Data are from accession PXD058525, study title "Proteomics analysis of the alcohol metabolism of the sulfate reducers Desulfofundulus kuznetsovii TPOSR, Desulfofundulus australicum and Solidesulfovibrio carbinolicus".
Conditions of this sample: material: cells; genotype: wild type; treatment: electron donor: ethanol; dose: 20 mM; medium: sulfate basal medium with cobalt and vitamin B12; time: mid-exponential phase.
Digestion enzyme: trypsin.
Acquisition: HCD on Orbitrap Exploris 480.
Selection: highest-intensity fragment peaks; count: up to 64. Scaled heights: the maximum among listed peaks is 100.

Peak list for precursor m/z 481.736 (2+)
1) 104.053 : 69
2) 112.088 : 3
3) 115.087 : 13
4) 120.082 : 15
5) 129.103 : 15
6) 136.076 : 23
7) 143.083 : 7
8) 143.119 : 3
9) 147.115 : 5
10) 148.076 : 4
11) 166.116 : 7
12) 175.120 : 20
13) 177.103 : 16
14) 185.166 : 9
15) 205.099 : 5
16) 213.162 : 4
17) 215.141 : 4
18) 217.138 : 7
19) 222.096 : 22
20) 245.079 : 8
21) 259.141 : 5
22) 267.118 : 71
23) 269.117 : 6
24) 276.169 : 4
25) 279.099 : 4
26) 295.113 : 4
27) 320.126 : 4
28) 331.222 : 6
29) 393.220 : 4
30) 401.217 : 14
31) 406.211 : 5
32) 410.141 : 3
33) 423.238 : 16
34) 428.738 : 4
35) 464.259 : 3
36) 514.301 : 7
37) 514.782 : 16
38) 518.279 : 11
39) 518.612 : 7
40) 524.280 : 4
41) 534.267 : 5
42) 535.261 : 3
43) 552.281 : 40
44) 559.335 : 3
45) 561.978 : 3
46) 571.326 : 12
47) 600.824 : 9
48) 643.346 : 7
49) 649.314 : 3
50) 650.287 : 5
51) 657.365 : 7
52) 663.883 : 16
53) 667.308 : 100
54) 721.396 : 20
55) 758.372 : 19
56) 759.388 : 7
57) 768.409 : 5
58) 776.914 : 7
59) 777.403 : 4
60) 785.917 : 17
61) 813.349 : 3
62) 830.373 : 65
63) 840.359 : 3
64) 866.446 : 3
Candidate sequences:
* GFDEIPER (70%)
* another sequence or form (30%)
Precursor neutral mass: 961.457 Da
What each peak is:
112.09 imm. R-NH3
120.08 imm. F
175.12 y1+
177.10 a2+
205.10 b2+
320.13 b3+
401.22 y3+
514.30 y4+
643.35 y5+
758.37 y6+